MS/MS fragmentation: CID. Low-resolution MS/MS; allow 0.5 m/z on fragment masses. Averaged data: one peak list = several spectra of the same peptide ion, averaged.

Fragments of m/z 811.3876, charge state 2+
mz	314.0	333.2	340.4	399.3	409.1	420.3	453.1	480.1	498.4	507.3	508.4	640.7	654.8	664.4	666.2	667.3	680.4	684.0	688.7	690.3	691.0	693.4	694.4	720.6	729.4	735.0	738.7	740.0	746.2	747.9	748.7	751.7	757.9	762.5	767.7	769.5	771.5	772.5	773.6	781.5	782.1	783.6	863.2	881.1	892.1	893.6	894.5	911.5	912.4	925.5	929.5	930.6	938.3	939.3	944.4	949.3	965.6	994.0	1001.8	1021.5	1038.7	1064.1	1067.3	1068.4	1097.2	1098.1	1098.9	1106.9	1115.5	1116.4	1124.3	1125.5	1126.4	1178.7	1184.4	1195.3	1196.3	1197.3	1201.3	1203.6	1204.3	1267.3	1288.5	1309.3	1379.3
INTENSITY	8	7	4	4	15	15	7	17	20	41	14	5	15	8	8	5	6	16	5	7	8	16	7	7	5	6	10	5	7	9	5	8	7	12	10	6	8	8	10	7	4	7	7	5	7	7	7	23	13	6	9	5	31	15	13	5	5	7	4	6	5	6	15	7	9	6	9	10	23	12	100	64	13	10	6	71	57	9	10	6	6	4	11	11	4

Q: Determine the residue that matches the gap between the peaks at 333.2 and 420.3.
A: The step is 87.1; serine (S) has residue mass 87.0 and matches it.

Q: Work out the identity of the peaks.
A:
333.2,y2
420.3,y3
507.3,y4
693.4,y5
938.3,y7
1067.3,y8
1124.3,y9
1195.3,y10
654.8,y11²⁺
690.3,y12²⁺
314.0,b3
498.4,b5
929.5,b9
1115.5,b10
409.1,b4-H2O
480.1,b5-H2O
666.2,b7-H2O
911.5,b9-H2O
1184.4,b11-H2O
399.3,a4
508.4,y4 M+1
667.3,b7-H2O M+1
694.4,y5 M+1
930.6,b9 M+1
939.3,y7 M+1
1068.4,y8 M+1
1116.4,b10 M+1
1125.5,y9 M+1
1196.3,y10 M+1

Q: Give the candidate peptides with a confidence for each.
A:
* ELALAGENMWSSWK (high, 99%)

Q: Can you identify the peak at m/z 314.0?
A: The peak at m/z 314.0 is assigned to b3, which represents the first 3 residues (ELA), charge 1+.

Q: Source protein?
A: CTP synthase (ura7, O42644), residues 277 to 290.